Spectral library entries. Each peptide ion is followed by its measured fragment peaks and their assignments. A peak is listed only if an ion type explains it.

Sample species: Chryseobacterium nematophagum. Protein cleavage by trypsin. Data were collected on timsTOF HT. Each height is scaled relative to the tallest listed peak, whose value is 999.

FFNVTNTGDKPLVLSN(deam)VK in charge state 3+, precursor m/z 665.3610
246.18 19 y2
267.15 75 a2
295.15 40 b2
409.19 69 b3
448.24 29 y4
480.27 23 a4
508.25 32 b4
561.33 56 y5
585.84 21 y11²⁺
660.39 35 y6
734.91 24 y14-H2O²⁺
841.47 20 y16-H2O²⁺
841.96 39 y16-NH3²⁺
870.53 156 y8
914.99 28 y17-H2O²⁺
998.62 22 y9
1170.67 27 y11
1271.72 61 y12
1385.77 122 y13
1486.82 578 y14
1567.86 34 y15-H2O
1585.89 292 y15
1699.93 999 y16
1847.00 243 y17
1994.07 83 parent
How sure: highly likely

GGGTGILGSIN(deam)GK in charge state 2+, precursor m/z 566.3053
319.16 102 y3
415.23 98 a6
425.22 138 b6-H2O
432.25 172 y4
443.23 84 b6
500.27 53 y11-H2O²⁺
519.28 174 y5
538.30 62 b7-H2O
576.30 816 y6
595.33 81 b8-H2O
671.38 146 y7-H2O
682.35 64 b9-H2O
689.39 999 y7
795.43 67 b10-H2O
802.47 215 y8
841.47 52 y9-H2O
859.49 333 y9
960.54 55 y10
How sure: highly likely

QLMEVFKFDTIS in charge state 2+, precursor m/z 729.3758
356.16 235 b3-NH3
484.22 92 b4-H2O
485.20 328 b4-NH3
502.23 191 b4
538.27 114 int. FKFD
560.78 285 b9-H2O²⁺
582.28 112 y5
583.29 154 b5-H2O
584.27 133 b5-NH3
601.30 197 b5
710.37 573 y6
720.37 660 parent-H2O²⁺
731.34 137 b6-NH3
857.44 999 y7
858.46 97 b7-H2O
956.52 192 y8
1085.55 330 y9
1120.54 105 b9-H2O
1216.59 379 y10
1222.58 147 b10-NH3
1334.68 91 b11-H2O
How sure: almost certain

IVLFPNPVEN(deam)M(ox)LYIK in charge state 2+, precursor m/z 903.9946
326.24 131 b3
359.17 24 int. FPN
360.23 48 int. VLF
423.26 21 y3
445.32 118 a4
473.31 110 b4
570.37 15 b5
619.30 15 y10²⁺
683.38 32 y5
684.41 16 b6
797.93 18 y13²⁺
798.40 30 y6
863.45 18 y7-CH4SO
927.45 52 y7
1123.57 257 y9
1237.61 30 y10
1270.66 16 y11-CH4SO
1316.65 17 y11-H2O
1334.67 999 y11
1417.74 48 y12-CH4SO
1481.74 330 y12
1594.80 79 y13
1806.97 130 parent
How sure: almost certain